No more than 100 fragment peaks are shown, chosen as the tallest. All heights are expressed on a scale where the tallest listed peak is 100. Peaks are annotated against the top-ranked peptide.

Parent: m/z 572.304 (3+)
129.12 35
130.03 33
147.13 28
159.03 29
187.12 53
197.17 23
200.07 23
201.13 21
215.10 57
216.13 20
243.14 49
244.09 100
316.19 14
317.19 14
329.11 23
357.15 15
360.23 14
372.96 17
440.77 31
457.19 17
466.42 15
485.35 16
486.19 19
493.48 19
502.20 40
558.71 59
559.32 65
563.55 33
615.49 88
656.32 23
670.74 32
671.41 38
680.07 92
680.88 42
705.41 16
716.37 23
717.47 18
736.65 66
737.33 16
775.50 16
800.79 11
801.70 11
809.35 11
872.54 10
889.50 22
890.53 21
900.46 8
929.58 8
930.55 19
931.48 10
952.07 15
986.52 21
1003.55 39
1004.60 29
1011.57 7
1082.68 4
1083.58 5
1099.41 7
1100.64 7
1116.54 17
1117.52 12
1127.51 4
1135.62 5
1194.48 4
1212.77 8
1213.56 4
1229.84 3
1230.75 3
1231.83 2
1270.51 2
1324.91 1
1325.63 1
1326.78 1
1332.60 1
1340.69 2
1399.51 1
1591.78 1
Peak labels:
147.13	y1+
317.19	y3+
159.03	y3++
559.32	y5+
775.50	y7+
889.50	y8+
1003.55	y9+
502.20	y9++
1116.54	y10+
558.71	y10++
372.96	y10+++
1229.84	y11+
615.49	y11++
680.07	y12++
736.65	y13++
800.79	y14++
244.09	b3+
357.15	b4+
486.19	b5+
1270.51	b12+
129.12	y1-H2O+
656.32	y6-H2O+
872.54	y8-NH3+
986.52	y9-NH3+
493.48	y9-H2O++
1212.77	y11-NH3+
1340.69	y12-H2O+
1004.60	y9+ isotope
1117.52	y10+ isotope
1230.75	y11+ isotope
Call: GGEIEILNNTDNKGIK
Assignment confidence: 99%
Share of listed intensity explained: 54%
Backbone bonds with an ion: 12 of 15
Protein: Ras GTPase-activating-like protein IQGAP2 (Iqgap2, Q3UQ44)
Residues: 857-872
Taxon: Mus musculus
Residues the ladder does not order: T10-D11, G14-I15

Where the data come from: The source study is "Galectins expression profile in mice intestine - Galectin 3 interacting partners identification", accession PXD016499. The sample is from Mus musculus. Sample conditions: strain: C57BL/6; material: jejunum enterocytes. Proteolysis: trypsin. Peptide fragmentation: HCD. The fragment scans are low resolution (about ±0.5 m/z).